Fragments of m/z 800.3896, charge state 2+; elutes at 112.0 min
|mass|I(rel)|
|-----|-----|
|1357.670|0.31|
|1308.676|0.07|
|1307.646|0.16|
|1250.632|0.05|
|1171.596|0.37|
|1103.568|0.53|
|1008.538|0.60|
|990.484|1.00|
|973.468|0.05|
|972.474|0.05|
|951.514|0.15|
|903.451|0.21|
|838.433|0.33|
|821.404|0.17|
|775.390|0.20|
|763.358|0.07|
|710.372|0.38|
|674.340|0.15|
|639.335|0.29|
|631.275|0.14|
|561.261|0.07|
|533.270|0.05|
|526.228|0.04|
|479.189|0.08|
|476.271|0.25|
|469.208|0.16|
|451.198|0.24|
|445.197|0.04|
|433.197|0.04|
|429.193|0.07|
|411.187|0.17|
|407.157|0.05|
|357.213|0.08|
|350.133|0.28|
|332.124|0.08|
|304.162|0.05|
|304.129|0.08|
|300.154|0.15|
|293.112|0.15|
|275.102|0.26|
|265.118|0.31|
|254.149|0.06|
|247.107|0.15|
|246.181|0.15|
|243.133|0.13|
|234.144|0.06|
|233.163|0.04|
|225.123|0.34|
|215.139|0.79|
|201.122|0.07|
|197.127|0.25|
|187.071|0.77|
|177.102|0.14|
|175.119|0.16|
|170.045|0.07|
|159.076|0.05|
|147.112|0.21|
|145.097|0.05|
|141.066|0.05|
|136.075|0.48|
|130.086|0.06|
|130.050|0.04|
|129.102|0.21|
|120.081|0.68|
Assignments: y1 175.119; y2 304.162; y3 433.197; y4 561.261; y5 674.340; y6 775.390; y7 903.451; y8 990.484; y9 1103.568; y10 1250.632; y11 1307.646; b2 293.112; b3 350.133; y8-H2O 972.474; y8-NH3 973.468; b2-H2O 275.102; b3-H2O 332.124; b4-H2O 479.189; a2 265.118; Imm-F 120.081; Imm-Y 136.075
Top candidate: EYGFISQTLQEER, probability 99%
Formula: C70H106N18O25; Calculated monoisotopic mass: 1598.7577 Da; Precursor error: +4.4 ppm; Backbone bonds with an ion: 11 of 12; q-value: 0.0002; Source protein: Transmembrane and coiled-coil domain protein 3 (Tmcc3, Q8R310); Organism: Mus musculus; Observed mass: 1598.765 Da

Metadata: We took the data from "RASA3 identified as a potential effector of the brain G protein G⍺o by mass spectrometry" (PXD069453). Taxonomy: Mus musculus. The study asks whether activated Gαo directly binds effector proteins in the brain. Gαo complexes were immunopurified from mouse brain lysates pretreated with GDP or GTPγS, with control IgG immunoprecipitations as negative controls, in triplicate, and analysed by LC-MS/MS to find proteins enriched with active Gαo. Recorded for this sample: material: whole brain lysate immunoprecipitate; treatment: control IgG IP; extract: gel plug in-gel tryptic digest. The peptides come from proteins digested with trypsin. The peptide ions were fragmented by HCD; the mass spectrometer was Q Exactive Plus.